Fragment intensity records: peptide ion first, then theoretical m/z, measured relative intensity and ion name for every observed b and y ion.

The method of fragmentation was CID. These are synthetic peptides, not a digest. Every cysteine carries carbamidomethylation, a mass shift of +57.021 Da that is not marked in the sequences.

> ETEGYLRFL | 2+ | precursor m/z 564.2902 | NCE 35
231.098 4 <b2>
279.170 25 <y2>
356.213 2 <y5^2>
360.140 2 <b3>
384.724 3 <y6^2>
417.162 4 <b4>
425.209 4 <b7^2>
435.271 57 <y3>
449.245 10 <y7^2>
498.743 85 <b8^2>
499.769 19 <y8^2>
548.355 100 <y4>
580.225 5 <b5>
693.309 4 <b6>
711.419 12 <y5>
768.440 19 <y6>
849.410 13 <b7>
897.483 11 <y7>
996.479 9 <b8>

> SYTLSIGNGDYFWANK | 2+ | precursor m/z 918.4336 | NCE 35
332.193 13 <y3>
352.150 4 <b3>
500.730 2 <y8^2>
518.272 20 <y4>
552.266 4 <b5>
665.341 22 <y5>
686.320 9 <y12^2>
722.372 4 <b7>
742.862 18 <y13^2>
793.386 22 <y14^2>
828.404 9 <y6>
836.415 36 <b8>
874.918 13 <y15^2>
893.436 7 <b9>
943.431 7 <y7>
1000.452 22 <y8>
1008.463 7 <b10>
1114.495 24 <y9>
1171.527 100 <b11>
1284.601 24 <y11>
1318.595 11 <b12>
1371.633 27 <y12>
1484.717 2 <y13>
1504.674 7 <b13>
1575.711 7 <b14>
1689.754 4 <b15>

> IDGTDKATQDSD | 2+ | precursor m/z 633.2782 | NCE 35
221.077 12 <y2>
229.118 9 <b2>
336.104 15 <y3>
351.177 2 <b7^2>
387.187 6 <b4>
464.162 20 <y4>
465.730 5 <b9^2>
502.214 19 <b5>
519.223 10 <y10^2>
523.243 38 <b10^2>
565.210 25 <y5>
566.759 100 <b11^2>
576.736 11 <y11^2>
701.346 26 <b7>
764.342 15 <y7>
802.394 31 <b8>
879.369 28 <y8>
930.453 59 <b9>
980.417 6 <y9>
1037.438 33 <y10>
1045.480 36 <b10>
1132.512 1 <b11>
1152.465 14 <y11>

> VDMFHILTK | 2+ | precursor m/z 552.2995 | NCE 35
215.103 15 <b2>
248.160 12 <y2>
346.143 8 <b3>
361.245 31 <y3>
372.181 15 <b6^2>
379.732 8 <y6^2>
428.723 8 <b7^2>
445.252 100 <y7^2>
474.329 23 <y4>
493.212 12 <b4>
502.765 73 <y8^2>
611.388 42 <y5>
630.270 15 <b5>
743.354 88 <b6>
758.456 42 <y6>
856.439 23 <b7>
889.496 35 <y7>
957.486 19 <b8>
1004.523 8 <y8>

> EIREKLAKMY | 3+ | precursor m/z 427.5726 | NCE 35
182.081 67 <y1>
200.121 9 <b3^2>
243.134 4 <b2>
313.122 100 <y2>
328.690 4 <b5^2>
377.220 27 <y6^2>
385.232 47 <b6^2>
399.235 13 <b3>
420.751 13 <b7^2>
441.217 15 <y3>
484.798 22 <b8^2>
512.254 80 <y4>
519.792 15 <y8^2>
528.278 11 <b4>
550.318 80 <b9^2>
576.334 4 <y9^2>
625.338 33 <y5>
656.373 24 <b5>